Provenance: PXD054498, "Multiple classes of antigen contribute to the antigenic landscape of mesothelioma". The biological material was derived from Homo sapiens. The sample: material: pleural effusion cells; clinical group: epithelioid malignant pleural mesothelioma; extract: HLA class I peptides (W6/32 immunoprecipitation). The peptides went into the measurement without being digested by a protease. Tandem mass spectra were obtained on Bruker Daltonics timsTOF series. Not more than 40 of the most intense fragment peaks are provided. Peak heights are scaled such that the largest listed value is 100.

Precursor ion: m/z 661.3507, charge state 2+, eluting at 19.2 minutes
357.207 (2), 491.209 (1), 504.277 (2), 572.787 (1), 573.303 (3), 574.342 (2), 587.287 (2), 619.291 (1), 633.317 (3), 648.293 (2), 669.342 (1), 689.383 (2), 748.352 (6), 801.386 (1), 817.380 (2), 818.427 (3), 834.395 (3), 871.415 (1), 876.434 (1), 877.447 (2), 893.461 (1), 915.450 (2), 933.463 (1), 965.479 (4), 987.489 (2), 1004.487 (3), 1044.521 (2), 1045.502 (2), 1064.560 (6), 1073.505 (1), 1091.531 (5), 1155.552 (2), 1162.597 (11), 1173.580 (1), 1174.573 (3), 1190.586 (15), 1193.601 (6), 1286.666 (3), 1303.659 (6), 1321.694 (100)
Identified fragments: 574.342 = y5; 689.383 = y6 +D; 818.427 = y7 +E; 965.479 = y8 +F; 1064.560 = y9 +V; 1193.601 = y10 +E; 357.207 = b3 +KEV; 504.277 = b4 +F; 633.317 = b5 +E; 748.352 = b6 +D; 876.434 = b7 +K; 1004.487 = b8 +Q; 1091.531 = b9 +S; 1190.586 = b10 +V; 801.386 = y7-NH3; 987.489 = b8-NH3; 1073.505 = b9-H2O; 1173.580 = b10-NH3; 587.287 = b10-NH3 2+; 1162.597 = a10; 1321.694 = prec; 491.209 = int(VFED)
Proposed peptides:
1. KEVFEDKQSVL | high
Modified residues: none
Elemental formula: C59H96N14O20
Monoisotopic mass: 1320.6925 Da
Error: -4.3 ppm
Share of listed intensity explained: 82%
Bond coverage: 10 of 10
Source protein: E3 ubiquitin-protein ligase RNF103 (RNF103, O00237)
Residues: 551-561
Order not shown by the fragments: none